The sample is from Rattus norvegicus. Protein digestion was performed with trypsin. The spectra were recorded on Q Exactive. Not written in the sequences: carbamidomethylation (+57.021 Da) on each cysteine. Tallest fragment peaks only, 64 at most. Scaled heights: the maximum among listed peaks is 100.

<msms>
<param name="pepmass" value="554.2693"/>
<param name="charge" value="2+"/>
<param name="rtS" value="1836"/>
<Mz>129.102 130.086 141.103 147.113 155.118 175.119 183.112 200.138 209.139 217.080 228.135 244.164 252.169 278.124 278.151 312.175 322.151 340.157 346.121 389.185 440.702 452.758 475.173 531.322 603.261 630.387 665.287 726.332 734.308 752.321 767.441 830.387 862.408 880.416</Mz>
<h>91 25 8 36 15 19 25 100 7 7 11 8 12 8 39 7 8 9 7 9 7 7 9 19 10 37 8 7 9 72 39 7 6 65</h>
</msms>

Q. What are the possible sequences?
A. NLKSEEEMK, secure

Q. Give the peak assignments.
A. 147.113 (y1); 278.151 (y2); 665.287 (y5); 752.321 (y6); 880.416 (y7); 440.702 (y7^2); 228.135 (b2); 830.387 (b7); 129.102 (y1-18); 130.086 (y1-17); 389.185 (y3-18); 734.308 (y6-18); 862.408 (y7-18); 200.138 (a2)

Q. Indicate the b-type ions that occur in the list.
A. b2 and b7.

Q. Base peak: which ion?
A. m/z 200.138: a2, the first 2 residues (NL), charge 1+, minus CO.